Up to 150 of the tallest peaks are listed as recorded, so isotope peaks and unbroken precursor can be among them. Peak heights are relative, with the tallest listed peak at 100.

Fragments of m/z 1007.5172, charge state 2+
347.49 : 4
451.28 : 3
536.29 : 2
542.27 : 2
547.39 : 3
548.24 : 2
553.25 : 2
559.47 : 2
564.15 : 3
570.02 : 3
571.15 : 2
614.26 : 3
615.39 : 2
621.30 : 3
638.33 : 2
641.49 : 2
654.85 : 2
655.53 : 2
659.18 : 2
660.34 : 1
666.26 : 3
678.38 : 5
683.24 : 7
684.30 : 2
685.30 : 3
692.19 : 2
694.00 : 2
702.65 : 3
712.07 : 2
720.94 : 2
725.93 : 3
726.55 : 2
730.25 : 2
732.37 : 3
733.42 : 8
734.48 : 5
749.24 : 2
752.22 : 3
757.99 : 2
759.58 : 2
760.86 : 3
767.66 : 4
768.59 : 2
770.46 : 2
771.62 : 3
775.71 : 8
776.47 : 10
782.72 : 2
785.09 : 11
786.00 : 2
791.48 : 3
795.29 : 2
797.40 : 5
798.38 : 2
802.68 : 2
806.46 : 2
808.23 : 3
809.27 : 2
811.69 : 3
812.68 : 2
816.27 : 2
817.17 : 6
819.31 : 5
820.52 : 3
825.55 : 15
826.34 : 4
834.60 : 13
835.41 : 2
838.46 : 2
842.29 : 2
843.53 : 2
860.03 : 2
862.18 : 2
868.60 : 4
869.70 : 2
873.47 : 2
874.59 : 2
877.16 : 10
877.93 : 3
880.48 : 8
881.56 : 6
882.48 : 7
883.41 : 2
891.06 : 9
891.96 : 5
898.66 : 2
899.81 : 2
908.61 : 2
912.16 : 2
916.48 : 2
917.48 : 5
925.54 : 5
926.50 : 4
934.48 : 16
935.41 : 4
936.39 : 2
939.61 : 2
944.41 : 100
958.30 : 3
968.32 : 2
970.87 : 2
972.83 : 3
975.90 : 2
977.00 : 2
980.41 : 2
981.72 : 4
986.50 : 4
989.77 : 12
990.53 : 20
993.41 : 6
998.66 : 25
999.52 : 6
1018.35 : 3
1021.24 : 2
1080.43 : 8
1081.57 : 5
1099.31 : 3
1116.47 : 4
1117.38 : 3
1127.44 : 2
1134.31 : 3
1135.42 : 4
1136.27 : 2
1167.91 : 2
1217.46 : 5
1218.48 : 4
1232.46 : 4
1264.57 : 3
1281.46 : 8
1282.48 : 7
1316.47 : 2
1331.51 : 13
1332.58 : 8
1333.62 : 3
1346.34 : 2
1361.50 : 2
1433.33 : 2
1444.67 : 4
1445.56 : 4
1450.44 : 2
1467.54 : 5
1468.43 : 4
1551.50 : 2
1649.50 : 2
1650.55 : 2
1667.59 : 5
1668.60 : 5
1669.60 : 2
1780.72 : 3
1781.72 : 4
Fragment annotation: 547.39 y5, 733.42 y6 +W, 880.48 y7 +F, 1080.43 y9 +SI, 1217.46 y10 +H, 1331.51 y11 +N, 1444.67 y12 +I, 877.16 y16++, 570.02 b6, 683.24 b7 +I, 797.40 b8 +N, 1134.31 b11 +HSI, 1281.46 b12 +F, 1467.54 b13 +W, 785.09 b14++ +T, 1667.59 b15 +V, 834.60 b15++, 1780.72 b16 +L, 891.06 b16++, 1116.47 b11-H2O, 1264.57 b12-NH3, 775.71 b14-H2O++, 542.27 a6, 998.66 p-H2O++, 571.15 b6 M+1, 684.30 b7 M+1, 798.38 b8 M+1, 881.56 y7 M+1, 1081.57 y9 M+1, 1218.48 y10 M+1, 1282.48 b12 M+1, 1332.58 y11 M+1, 1445.56 y12 M+1, 1468.43 b13 M+1, 1668.60 b15 M+1, 1781.72 b16 M+1
Peptide: FNGGGHINHSIFWTVLSK
Confidence in the match: almost certain
Also possible: none close
Intensity explained: 33%; Neutral mass: 2013.020 Da; Residues whose order the peaks leave open: F1-N2, G3-H6, S10-I11, S17-K18

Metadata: Taxonomy: Bemisia tabaci. Protein cleavage by trypsin. The peptides were measured on LTQ Orbitrap Velos. The fragment scans are low resolution (about ±0.5 m/z).